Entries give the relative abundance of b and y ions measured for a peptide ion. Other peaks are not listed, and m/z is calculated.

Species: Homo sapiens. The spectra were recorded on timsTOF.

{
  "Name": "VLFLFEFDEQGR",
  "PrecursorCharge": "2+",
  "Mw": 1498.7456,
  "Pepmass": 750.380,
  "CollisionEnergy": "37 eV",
  "mz_array": [213.1598,360.1990,360.2282,473.3122,489.2416,604.2686,620.3807,749.4232,751.3369,880.3795,896.4916,1027.4480,1140.5320,1140.5612,1287.6005],
  "intensity_array": [277,281,1000,91,289,241,170,292,360,312,221,407,391,36,174],
  "label": ["b2","y3","b3","b4","y4","y5","b5","b6","y6","y7","b7","y8","y9","b9","y10"]
}

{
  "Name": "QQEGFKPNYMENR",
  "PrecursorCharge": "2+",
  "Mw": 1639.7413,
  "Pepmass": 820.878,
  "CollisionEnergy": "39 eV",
  "mz_array": [289.1619,418.2045,443.1885,590.2569,712.3083,718.3519,923.4040,1051.4989,1384.6315],
  "intensity_array": [736,678,908,586,965,517,1000,701,241],
  "label": ["y2","y3","b4","b5","y5","b6","y7","y8","y11"]
}

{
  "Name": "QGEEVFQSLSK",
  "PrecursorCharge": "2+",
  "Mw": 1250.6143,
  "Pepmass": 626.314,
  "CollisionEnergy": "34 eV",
  "mz_array": [434.2609,444.1725,562.3195,709.3879,808.4564,937.4989,1066.5415,1123.5630],
  "intensity_array": [318,688,542,1000,542,510,554,70],
  "label": ["y4","b4","y5","y6","y7","y8","y9","y10"]
}

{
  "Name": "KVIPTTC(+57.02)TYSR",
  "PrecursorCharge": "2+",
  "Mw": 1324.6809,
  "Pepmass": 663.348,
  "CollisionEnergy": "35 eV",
  "mz_array": [341.2547,787.3403,888.3880,985.4407,1098.5248,1197.5933],
  "intensity_array": [437,216,329,1000,371,281],
  "label": ["b3","y6","y7","y8","y9","y10"]
}

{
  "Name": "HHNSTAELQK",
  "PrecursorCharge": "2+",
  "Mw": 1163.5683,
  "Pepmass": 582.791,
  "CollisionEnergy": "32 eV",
  "mz_array": [389.1680,648.2849,776.4149,777.3275,890.4115,890.4578,1018.4701,1027.5167],
  "intensity_array": [515,606,586,788,1000,344,222,646],
  "label": ["b3","b6","y7","b7","b8","y8","b9","y9"]
}

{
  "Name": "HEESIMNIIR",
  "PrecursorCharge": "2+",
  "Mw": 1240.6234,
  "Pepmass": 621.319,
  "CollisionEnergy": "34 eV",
  "mz_array": [267.1088,646.3705,759.4545,846.4866,975.5292,1067.5190,1104.5718],
  "intensity_array": [592,508,200,217,1000,75,308],
  "label": ["b2","y5","y6","y7","y8","b9","y9"]
}

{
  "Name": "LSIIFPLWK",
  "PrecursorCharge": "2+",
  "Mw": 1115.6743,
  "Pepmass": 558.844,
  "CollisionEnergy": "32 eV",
  "mz_array": [333.1921,446.2762,543.3289,690.3973,784.4968,803.4814,916.5655,1003.5975],
  "intensity_array": [946,1000,946,946,804,946,1000,464],
  "label": ["y2","y3","y4","y5","b7","y6","y7","y8"]
}

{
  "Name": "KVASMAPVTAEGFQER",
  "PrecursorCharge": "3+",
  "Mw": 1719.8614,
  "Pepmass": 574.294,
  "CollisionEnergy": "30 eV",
  "mz_array": [383.1799,432.2201,517.2803,579.2885,588.3174,636.3100,765.3526,784.4386,836.3897,885.4863,937.4374,956.5234,1036.5059],
  "intensity_array": [360,542,146,348,1000,305,750,415,396,165,500,165,116],
  "label": ["y6++","y3","b5","y4","b6","y5","y6","b8","y7","b9","y8","b10","y9"]
}

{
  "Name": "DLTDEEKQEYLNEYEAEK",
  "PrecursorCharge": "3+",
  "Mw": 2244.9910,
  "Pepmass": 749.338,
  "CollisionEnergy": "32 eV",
  "mz_array": [229.1183,320.1529,330.1660,347.1925,441.6956,445.1929,476.2351,498.2376,544.7407,579.7693,626.2724,639.2985,682.8145,768.3410,772.3674,804.3572,882.3840,901.4100,950.4102,958.9235,959.4316,995.4680,1009.4473,1088.4742,1158.5314,1251.5376],
  "intensity_array": [224,271,152,274,314,202,325,437,430,343,235,188,357,217,545,72,473,191,375,448,1000,184,69,238,217,108],
  "label": ["b2","y5++","b3","y3","y7++","b4","y4","y8++","b9++","y9++","b10++","y5","b11++","y6","y12++","b13++","y7","y14++","b15++","y15++","b8","y8","y16++","b9","y9","b10"]
}

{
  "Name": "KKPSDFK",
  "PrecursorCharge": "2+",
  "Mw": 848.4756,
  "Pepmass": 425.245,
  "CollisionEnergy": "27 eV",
  "mz_array": [294.1812,409.2082,496.2402,556.3090,593.2930,703.3774,721.3879],
  "intensity_array": [500,333,300,278,594,428,1000],
  "label": ["y2","y3","y4","b5","y5","b6","y6"]
}

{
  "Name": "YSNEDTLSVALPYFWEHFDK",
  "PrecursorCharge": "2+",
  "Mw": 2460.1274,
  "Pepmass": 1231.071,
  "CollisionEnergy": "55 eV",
  "mz_array": [494.1881,546.2671,675.3097,710.2628,823.3469,861.3890,1008.4574,1080.4844,1193.5685,1268.5735,1381.6576,1638.7952],
  "intensity_array": [1000,763,631,303,934,276,145,658,579,460,816,513],
  "label": ["b4","y4","y5","b6","b7","y6","y7","b10","b11","y9","y10","y13"]
}

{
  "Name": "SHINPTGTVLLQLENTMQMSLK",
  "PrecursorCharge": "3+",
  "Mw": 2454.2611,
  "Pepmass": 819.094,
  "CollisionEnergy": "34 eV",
  "mz_array": [338.1823,347.2289,478.2694,510.7773,541.2545,567.3193,597.7965,606.3279,631.3486,687.8906,737.3685,808.3948,859.9572,907.4632,952.4590,1020.5472,1081.5016,1194.5857,1261.6899,1322.6443],
  "intensity_array": [185,436,686,1000,484,524,573,645,73,677,81,258,589,387,460,274,274,371,185,363],
  "label": ["b3","y3","y4","b10++","y9++","b11++","y10++","y5","b12++","b13++","y6","b8","b16++","b9","y8","b10","y9","y10","b12","y11"]
}

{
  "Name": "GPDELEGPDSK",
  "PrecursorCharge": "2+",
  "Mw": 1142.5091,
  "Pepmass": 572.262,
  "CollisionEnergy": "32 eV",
  "mz_array": [234.1448,270.1085,399.1510,446.2245,503.2460,512.2351,632.2886,641.2777,698.2991,745.3727,874.4153,910.3788,989.4422,997.4109],
  "intensity_array": [234,1000,482,513,987,173,739,115,150,974,181,310,208,111],
  "label": ["y2","b3","b4","y4","y5","b5","y6","b6","b7","y7","y8","b9","y9","b10"]
}